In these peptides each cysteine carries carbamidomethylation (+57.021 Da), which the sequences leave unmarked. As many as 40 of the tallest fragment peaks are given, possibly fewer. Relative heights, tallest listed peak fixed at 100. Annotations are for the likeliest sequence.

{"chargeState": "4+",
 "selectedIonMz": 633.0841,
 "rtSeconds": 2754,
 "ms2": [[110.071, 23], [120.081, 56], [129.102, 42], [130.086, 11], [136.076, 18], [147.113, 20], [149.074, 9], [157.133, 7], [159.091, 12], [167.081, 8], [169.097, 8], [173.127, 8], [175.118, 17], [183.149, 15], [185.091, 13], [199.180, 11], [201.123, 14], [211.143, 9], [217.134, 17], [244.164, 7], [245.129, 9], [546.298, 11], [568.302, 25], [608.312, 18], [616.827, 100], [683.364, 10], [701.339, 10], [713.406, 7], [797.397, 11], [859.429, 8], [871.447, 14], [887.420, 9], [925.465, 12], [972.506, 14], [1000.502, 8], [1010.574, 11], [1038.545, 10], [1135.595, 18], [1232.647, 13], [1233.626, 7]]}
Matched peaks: 175.118: y1 | 546.298: y5 | 683.364: y6 | 797.397: y7 | 925.465: y8 | 1038.545: y9 | 1135.595: y10 | 568.302: y10²⁺ | 1232.647: y11 | 616.827: y11²⁺ | 701.339: b6 | 887.420: b7 | 1000.502: b8 | 608.312: y11-NH3²⁺ | 859.429: a7 | 972.506: a8 | 167.081: int. PS-H2O | 173.127: int. SI-CO | 183.149: int. IP-CO | 185.091: int. PS | 201.123: int. SI | 211.143: int. IP | 110.071: immonium H | 159.091: immonium W
Shortlist:
#1 MQGIDRWIPSIPPLQNHSAVNR [99%]
Molecular formula: C111H177N35O31S; Monoisotopic mass: 2528.3070 Da; Precursor mass error: +0.1 ppm; Share of listed intensity explained: 61%; Bonds covered: 11 of 21; Neutral mass: 2528.307 Da; Order taken from the database: M1-R6, P9-I11, S18-N21

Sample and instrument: Experimental condition: run type: standard. The fragmentation method was HCD. The peptides are synthetic standards.